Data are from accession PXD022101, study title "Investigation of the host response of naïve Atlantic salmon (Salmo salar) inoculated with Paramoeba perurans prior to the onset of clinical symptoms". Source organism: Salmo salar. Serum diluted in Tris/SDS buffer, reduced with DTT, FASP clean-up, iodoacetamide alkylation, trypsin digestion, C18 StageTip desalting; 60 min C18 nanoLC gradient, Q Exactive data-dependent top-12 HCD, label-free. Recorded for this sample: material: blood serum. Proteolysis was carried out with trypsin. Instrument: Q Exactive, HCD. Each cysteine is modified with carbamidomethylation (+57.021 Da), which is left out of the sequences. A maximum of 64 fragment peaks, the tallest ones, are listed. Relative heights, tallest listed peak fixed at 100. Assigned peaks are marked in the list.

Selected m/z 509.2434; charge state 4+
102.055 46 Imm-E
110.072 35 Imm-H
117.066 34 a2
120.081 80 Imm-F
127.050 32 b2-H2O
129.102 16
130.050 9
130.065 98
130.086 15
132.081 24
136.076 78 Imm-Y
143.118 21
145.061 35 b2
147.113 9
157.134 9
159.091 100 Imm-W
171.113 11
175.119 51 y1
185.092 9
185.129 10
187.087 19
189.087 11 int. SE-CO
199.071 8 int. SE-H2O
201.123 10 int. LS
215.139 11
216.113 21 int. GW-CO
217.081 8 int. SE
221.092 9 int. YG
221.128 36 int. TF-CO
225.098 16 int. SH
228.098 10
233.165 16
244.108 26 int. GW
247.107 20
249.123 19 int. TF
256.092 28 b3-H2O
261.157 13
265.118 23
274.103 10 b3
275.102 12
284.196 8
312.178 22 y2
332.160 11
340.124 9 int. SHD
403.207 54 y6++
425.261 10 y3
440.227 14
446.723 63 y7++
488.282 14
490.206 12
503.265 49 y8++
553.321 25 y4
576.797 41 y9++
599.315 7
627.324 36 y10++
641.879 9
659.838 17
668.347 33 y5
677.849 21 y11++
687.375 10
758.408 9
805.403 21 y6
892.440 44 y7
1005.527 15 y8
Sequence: GSEYGWTTFLSHDQLHR (confidence 99%)
Elemental formula: C91H128N26O28; Theoretical neutral mass: 2032.9391 Da; Error: +2.6 ppm; Intensity explained: 71%; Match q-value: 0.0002; From protein: Meprin A subunit (mep1a.2, A0A1S3MAL5); Location: 556-572; Taxon: Salmo salar; Measured neutral mass: 2032.944 Da; Order not shown by the fragments: G1-S2, Y4-W6